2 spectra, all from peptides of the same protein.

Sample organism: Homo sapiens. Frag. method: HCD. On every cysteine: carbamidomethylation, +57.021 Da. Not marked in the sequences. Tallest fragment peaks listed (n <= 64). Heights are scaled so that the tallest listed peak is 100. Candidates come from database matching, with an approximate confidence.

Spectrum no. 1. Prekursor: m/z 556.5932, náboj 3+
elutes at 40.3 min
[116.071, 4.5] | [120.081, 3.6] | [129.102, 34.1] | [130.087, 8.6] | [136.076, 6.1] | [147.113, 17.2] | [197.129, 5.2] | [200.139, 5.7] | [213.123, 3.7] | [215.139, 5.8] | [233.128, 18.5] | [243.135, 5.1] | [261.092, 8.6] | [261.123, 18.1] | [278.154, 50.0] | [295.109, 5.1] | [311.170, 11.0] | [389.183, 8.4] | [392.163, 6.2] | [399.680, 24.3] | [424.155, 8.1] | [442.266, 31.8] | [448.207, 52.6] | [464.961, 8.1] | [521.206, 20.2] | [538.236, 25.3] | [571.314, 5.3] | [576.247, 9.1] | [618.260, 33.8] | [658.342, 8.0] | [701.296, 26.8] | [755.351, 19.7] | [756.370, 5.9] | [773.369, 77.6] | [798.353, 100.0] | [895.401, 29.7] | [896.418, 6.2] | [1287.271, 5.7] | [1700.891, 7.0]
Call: KAELESDPPYMEMK (prob. 99%)
Identified fragments: y1+ = 147.113; y2+ = 278.154; y4+ = 538.236; y5+ = 701.296; y6+ = 798.353; y6++ = 399.680; y7+ = 895.401; y7++ = 448.207; b2+ = 200.139; b4+ = 442.266; b5+ = 571.314; b6+ = 658.342; b7+ = 773.369; y1-H2O+ = 129.102; y1-NH3+ = 130.087; y3-H2O+ = 389.183; y4-NH3+ = 521.206; b3-H2O+ = 311.170; b4-NH3++ = 213.123; b7-H2O+ = 755.351; int. EL-CO = 215.139; int. PY-CO = 233.128; int. EL = 243.135; int. ME = 261.092; int. PY = 261.123; int. YM = 295.109; int. PYM = 392.163; int. YME = 424.155; int. PPYME = 618.260; imm. Y = 136.076

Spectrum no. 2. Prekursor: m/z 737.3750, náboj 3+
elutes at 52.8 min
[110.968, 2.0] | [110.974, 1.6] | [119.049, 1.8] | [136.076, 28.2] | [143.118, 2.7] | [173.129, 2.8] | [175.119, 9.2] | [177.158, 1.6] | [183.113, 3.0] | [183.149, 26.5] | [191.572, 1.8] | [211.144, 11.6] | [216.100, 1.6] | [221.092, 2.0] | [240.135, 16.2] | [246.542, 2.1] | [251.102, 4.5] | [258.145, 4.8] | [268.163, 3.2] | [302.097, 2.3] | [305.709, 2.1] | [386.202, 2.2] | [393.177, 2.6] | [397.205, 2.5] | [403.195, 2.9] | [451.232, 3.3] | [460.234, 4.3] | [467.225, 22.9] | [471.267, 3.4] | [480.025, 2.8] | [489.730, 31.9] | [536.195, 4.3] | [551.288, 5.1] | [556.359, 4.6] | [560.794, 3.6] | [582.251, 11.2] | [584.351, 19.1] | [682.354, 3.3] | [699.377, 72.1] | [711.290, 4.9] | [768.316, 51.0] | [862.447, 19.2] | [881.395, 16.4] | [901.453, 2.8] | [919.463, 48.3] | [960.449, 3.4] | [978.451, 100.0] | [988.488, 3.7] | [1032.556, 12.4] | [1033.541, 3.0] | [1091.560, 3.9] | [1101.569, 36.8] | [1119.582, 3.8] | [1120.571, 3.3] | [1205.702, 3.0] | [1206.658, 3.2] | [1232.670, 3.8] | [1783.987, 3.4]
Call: RGSLGIDYGLSLPLGEDYER (prob. 99%)
Identified fragments: y1+ = 175.119; y3+ = 467.225; y4+ = 582.251; y5+ = 711.290; y6+ = 768.316; y7+ = 881.395; y8+ = 978.451; y8++ = 489.730; b5+ = 471.267; b6+ = 584.351; b7+ = 699.377; b8+ = 862.447; b9+ = 919.463; b9++ = 460.234; b10+ = 1032.556; b11+ = 1119.582; b12+ = 1232.670; y8-H2O+ = 960.449; b7-NH3+ = 682.354; b9-H2O+ = 901.453; b9-H2O++ = 451.232; b11-H2O+ = 1101.569; b11-H2O++ = 551.288; a6+ = 556.359; int. LP-CO = 183.149; int. LP = 211.144; int. YG = 221.092; int. GSL-H2O = 240.135; int. GSL = 258.145; int. PLG = 268.163; int. GED = 302.097; int. PLGE = 397.205; imm. Y = 136.076

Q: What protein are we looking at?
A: Centrosome and spindle pole-associated protein 1 (CSPP1, Q1MSJ5).

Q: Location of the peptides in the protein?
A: KAELESDPPYMEMK (56-69), RGSLGIDYGLSLPLGEDYER (99-118).

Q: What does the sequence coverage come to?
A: 34 of 1256 residues covered (3%).